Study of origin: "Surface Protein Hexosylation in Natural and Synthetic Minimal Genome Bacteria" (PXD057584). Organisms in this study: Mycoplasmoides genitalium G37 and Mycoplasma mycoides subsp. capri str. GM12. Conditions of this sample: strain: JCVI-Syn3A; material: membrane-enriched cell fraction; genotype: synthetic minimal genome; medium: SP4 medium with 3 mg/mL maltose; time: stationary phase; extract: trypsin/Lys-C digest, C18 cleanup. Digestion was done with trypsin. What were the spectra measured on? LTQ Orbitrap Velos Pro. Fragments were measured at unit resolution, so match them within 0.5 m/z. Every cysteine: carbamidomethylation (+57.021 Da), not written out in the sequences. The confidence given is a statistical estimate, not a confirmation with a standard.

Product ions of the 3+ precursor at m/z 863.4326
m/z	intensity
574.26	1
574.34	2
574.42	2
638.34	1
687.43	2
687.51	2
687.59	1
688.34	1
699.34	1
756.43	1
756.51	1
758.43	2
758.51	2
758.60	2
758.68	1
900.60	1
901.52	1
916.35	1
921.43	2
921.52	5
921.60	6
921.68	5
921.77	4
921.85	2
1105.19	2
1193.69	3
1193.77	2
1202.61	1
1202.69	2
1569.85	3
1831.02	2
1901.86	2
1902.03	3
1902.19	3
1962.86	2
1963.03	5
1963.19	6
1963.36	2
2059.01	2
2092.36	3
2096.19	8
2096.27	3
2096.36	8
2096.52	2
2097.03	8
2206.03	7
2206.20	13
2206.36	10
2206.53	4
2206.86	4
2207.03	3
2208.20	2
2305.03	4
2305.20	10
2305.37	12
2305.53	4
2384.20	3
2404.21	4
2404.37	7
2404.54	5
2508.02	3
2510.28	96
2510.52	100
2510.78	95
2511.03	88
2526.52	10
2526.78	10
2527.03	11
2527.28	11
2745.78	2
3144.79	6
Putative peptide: AIVVNEYQETNLDGVYAIGDVVGK with a sodium ion in place of a proton (+21.982 Da); the site is not settled
Est. probability: 40%
Alternatives: something else [60%]
Measured neutral mass: 2587.276 Da
Labelled peaks: y20+ (2206.20), y21+ (2305.37), y22+ (2404.37), y9+ (921.60), y18+ (1963.19), b17+ (1902.03), y19+ (2092.36), y8+ (758.51), b16+ (1831.02), y7+ (687.59)